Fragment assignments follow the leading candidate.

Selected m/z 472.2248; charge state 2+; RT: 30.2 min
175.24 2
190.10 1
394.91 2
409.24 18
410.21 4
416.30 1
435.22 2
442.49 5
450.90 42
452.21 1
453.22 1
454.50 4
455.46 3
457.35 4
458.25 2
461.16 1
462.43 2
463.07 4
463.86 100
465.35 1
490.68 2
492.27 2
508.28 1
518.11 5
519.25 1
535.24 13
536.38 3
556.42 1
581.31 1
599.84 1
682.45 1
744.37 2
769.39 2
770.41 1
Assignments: 409.24 y_3+ +FSR, 744.37 y_6+ +YGD, 535.24 b_4+, 518.11 b_4-NH3+, 410.21 y_3+ isotope, 519.25 b_4-NH3+ isotope, 536.38 b_4+ isotope
Candidate: (+43.01)-RYGDFSR - 75%
Observed mass: 942.435 Da

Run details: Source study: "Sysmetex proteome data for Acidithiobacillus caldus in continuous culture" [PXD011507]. The biological source of the sample is Acidithiobacillus caldus. Peptides were generated by digestion with trypsin. The peptide ions were fragmented by CID; the mass spectrometer was LTQ Orbitrap Elite. Low-resolution MS/MS; allow 0.5 m/z on fragment masses.